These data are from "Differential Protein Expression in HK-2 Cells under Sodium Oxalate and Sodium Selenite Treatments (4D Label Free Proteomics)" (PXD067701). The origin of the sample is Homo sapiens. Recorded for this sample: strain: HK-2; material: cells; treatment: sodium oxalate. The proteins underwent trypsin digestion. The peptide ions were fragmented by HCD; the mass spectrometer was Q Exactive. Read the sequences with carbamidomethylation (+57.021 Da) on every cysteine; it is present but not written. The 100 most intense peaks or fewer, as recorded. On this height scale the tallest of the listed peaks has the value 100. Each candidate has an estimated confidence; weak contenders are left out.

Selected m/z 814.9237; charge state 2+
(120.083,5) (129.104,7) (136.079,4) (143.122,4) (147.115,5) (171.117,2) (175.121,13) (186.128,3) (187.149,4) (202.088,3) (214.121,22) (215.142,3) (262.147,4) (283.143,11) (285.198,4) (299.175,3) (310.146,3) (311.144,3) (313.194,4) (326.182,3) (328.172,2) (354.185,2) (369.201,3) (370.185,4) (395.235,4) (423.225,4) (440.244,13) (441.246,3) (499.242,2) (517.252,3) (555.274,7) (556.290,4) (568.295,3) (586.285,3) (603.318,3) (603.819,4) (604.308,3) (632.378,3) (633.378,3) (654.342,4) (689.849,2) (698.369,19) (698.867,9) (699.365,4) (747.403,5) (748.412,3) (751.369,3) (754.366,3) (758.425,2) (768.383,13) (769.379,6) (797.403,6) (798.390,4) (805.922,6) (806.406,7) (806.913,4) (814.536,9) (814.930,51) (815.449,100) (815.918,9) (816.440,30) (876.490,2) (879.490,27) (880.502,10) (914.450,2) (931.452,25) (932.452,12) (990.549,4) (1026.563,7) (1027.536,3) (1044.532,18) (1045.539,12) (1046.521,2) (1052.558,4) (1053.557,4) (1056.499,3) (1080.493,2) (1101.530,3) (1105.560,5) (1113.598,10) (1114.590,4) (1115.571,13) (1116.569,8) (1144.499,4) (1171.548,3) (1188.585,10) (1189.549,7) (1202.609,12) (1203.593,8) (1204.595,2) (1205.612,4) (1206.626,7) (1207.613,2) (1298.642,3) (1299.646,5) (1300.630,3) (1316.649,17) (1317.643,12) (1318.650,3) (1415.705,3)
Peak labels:
ion	m/z
y1 +R	175.121
y3 +GH	369.201
y4 +A	440.244
y5 +D	555.274
y6 +V	654.342
y7 +N	768.383
y8 +Y	931.452
y9 +L	1044.532
y10 +A	1115.571
y11 +S	1202.609
y12 +N	1316.649
y13 +V	1415.705
b3 +GGV	214.121
b4 +V	313.194
y7-NH3	751.369
y12-H2O	1298.642
b14-H2O	1299.646
b14-NH3	1300.630
a3	186.128
precursor-H2O²⁺	805.922
precursor-NH3²⁺	806.406
imm(Y)	136.079
y4 M+1	441.246
y7 M+1	769.379
precursor-NH3²⁺ M+1	806.913
y8 M+1	932.452
y9 M+1	1045.539
y10 M+1	1116.569
y12 M+1	1317.643
y12 M+2	1318.650
Top candidate: GGVVNSALYNVDAGHR
Match probability: 99%
Matched intensity: 34%; Bond coverage: 12 of 15; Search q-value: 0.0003; Protein: Prohibitin 1 (PHB1, P35232); Protein's organism: Homo sapiens; Specificity: one end was not made by the enzyme; Residues whose order the peaks leave open: G1-V3, G14-H15